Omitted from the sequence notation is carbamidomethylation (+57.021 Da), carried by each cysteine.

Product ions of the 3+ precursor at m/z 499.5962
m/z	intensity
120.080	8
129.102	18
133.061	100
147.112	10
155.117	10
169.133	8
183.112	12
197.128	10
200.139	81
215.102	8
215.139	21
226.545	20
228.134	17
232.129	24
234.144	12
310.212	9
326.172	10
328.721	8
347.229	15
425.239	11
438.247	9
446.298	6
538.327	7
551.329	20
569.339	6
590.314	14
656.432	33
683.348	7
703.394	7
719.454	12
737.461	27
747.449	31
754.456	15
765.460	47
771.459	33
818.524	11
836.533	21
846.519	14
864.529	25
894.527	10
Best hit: KFFAGDQLENLSK
Assignment confidence: very likely, 90%
Alternatives: none
PTMs: none; Calculated mass: 1495.7671 Da; Error: -0.2 ppm; Matched intensity: 11%; Backbone bonds with an ion: 5 of 12; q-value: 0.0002; Residues whose order the peaks leave open: K1-Q7, E9-N10
What each peak is: [(120.080, "imm. F"), (129.102, "y1-18"), (147.112, "y1"), (234.144, "y2"), (347.229, "y3"), (590.314, "y5"), (703.394, "y6")]

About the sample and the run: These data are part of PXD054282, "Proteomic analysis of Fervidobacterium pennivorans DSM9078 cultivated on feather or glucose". Sample organism: Fervidobacterium pennivorans DSM 9078. Conditions of this sample: strain: DSM 9078; genome: CP003260. Proteins were subjected to digestion with trypsin. Source instrument: Orbitrap Exploris 480.